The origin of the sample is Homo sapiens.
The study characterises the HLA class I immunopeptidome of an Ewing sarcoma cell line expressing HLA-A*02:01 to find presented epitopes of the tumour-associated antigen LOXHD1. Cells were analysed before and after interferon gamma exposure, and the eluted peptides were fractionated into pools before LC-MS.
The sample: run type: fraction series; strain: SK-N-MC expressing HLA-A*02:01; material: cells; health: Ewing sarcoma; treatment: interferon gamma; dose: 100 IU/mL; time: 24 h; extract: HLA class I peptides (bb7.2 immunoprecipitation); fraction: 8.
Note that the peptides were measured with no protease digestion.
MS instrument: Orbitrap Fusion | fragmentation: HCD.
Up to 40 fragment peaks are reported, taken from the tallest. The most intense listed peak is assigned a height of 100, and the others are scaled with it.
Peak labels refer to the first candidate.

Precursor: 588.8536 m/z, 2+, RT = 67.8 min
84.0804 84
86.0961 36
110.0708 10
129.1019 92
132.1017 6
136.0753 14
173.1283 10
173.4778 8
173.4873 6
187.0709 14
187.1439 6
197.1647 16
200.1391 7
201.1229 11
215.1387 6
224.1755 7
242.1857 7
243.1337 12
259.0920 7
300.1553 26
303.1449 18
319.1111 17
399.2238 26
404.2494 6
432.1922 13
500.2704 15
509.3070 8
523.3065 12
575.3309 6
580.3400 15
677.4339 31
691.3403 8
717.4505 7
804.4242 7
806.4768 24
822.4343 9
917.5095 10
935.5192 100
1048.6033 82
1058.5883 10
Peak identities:
84.0804 → Imm-K-NH3
86.0961 → Imm-L/I
132.1017 → y1
136.0753 → Imm-Y
215.1387 → int(LE-CO)
224.1755 → b2-H2O
242.1857 → b2
243.1337 → int(LE)
259.0920 → int(EE)
500.2704 → b4
523.3065 → b8++
580.3400 → precursor-NH3++
677.4339 → y5
806.4768 → y6
917.5095 → y7-H2O
935.5192 → y7
1048.6033 → y8
Candidate: KLEEYRLLL - very high, 99%
Mass error: +1.1 ppm
Share of listed intensity explained: 58%
Protein: Antiviral innate immune response receptor RIG-I (RIGI, O95786)
Species: Homo sapiens
Precursor neutral mass: 1175.693 Da
Stretches of unproven order: Y5-L8